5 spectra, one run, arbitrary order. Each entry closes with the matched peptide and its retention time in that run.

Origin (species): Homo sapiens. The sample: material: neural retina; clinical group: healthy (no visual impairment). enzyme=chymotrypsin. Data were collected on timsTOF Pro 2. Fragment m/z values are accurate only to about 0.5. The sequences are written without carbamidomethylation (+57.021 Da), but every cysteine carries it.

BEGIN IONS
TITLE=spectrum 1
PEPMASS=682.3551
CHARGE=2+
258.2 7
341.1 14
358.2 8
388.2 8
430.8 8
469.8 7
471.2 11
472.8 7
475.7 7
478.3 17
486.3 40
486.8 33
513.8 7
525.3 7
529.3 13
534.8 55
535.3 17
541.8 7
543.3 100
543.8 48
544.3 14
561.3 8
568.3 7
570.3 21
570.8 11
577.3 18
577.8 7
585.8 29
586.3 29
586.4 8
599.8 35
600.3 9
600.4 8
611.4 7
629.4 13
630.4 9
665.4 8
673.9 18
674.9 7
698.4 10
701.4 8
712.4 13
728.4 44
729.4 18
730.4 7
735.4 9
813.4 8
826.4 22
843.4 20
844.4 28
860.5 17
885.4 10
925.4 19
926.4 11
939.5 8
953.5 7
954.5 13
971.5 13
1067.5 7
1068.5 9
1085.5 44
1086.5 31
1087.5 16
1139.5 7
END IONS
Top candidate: MQQKLVDQNIF, probability 0.99
Assigned peaks: {"388.2": "b3", "486.3": "b8++", "543.3": "b9++", "599.8": "b10++", "611.4": "b5-H2O", "629.4": "b5", "728.4": "b6", "729.4": "b6 isotope", "735.4": "y6", "826.4": "b7-NH3", "843.4": "b7", "953.5": "b8-H2O", "954.5": "b8-NH3", "971.5": "b8", "1067.5": "b9-H2O", "1068.5": "b9-NH3", "1085.5": "b9", "1086.5": "b9 isotope"}
Elution time: 28.1 minutes

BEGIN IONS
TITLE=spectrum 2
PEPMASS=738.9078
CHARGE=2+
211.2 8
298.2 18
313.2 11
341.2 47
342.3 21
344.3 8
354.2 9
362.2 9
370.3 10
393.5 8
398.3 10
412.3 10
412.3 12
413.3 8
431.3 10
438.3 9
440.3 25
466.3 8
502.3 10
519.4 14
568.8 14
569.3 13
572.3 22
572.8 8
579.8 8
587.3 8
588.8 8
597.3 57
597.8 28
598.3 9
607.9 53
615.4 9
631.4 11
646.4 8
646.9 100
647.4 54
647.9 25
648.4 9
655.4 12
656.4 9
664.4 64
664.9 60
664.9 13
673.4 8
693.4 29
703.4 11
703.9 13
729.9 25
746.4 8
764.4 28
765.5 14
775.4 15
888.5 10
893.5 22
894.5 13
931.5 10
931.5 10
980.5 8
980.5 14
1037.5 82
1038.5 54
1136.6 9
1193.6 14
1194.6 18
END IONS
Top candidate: ALVGVGSEASSKKLM, probability 0.99
Assigned peaks: {"313.2": "a4", "341.2": "b4", "412.3": "a5", "440.3": "b5", "502.3": "y4-NH3", "519.4": "y4", "568.8": "y11++", "597.3": "y12++", "607.9": "b13++", "646.9": "y13++", "664.4": "b14++", "693.4": "y6", "703.4": "y14++", "729.9": "precursor-H2O++", "746.4": "y7-H2O", "764.4": "y7", "765.5": "y7 isotope", "893.5": "y8", "894.5": "y8 isotope", "980.5": "y9", "1037.5": "y10", "1038.5": "y10 isotope", "1136.6": "y11", "1193.6": "y12"}
Elution time: 20.4 minutes

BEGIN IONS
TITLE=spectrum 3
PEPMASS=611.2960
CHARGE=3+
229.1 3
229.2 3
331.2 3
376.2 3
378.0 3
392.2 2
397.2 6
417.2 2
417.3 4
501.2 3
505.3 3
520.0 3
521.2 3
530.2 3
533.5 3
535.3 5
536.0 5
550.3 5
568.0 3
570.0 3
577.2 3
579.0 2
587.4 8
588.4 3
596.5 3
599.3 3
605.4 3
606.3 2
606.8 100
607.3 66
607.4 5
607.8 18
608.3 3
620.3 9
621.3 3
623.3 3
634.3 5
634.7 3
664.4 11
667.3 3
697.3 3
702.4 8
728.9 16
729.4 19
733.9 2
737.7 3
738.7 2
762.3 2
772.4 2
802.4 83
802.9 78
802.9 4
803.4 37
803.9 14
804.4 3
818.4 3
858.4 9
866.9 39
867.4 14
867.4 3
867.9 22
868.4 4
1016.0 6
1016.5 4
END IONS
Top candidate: VEFEDPRDAADAVREL, probability 0.99
Assigned peaks: {"229.1": "b2", "376.2": "b3", "417.3": "y3", "505.3": "b4", "587.4": "y5", "588.4": "y5 isotope", "606.8": "y11++", "620.3": "b5", "621.3": "b5 isotope", "664.4": "y12++", "702.4": "y6", "728.9": "y13++", "802.4": "y14++", "866.9": "y15++"}
Elution time: 30.3 minutes

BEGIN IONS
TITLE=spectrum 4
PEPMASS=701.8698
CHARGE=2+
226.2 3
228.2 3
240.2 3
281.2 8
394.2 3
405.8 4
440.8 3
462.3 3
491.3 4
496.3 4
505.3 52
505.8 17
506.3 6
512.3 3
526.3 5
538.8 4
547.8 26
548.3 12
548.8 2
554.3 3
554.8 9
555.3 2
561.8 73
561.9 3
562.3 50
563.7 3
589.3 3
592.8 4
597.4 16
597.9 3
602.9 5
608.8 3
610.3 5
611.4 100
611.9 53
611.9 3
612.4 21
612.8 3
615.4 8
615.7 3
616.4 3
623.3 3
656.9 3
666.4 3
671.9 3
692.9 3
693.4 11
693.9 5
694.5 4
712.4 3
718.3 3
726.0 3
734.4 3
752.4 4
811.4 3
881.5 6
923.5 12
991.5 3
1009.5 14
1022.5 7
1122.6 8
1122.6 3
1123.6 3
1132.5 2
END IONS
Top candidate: AKAKTDHGAEIVY, probability 0.99
Assigned peaks: {"281.2": "y2", "394.2": "y3", "505.3": "b10++ or y4-H2O", "561.8": "b11++", "597.4": "b6-H2O", "611.4": "b12++", "615.4": "b6", "734.4": "b7-H2O", "752.4": "b7", "991.5": "b10-H2O", "1009.5": "b10", "1122.6": "b11", "1132.5": "y10"}
Elution time: 11.6 minutes

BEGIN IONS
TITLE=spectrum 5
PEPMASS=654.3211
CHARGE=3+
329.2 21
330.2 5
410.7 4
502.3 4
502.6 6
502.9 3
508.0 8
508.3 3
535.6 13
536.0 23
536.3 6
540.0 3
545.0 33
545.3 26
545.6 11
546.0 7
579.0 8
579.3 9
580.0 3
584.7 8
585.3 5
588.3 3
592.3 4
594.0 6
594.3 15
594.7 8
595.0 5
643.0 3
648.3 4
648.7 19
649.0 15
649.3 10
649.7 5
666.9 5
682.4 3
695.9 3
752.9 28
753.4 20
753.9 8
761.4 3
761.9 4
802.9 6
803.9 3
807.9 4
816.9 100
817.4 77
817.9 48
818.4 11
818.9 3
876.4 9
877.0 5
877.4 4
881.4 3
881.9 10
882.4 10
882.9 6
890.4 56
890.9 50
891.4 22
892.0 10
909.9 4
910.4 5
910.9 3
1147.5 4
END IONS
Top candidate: AASKPHVEIRQDGDQFY, probability 0.99
Assigned peaks: {"329.2": "y2", "410.7": "b8++", "535.6": "y13+++", "545.6": "b10++", "592.3": "b6", "594.3": "b16+++", "648.7": "precursor-H2O+++", "666.9": "b12++", "752.9": "b14++", "816.9": "b15++", "881.9": "b16-NH3++ or b16-H2O++", "890.4": "b16++", "909.9": "y15++"}
Elution time: 17.7 minutes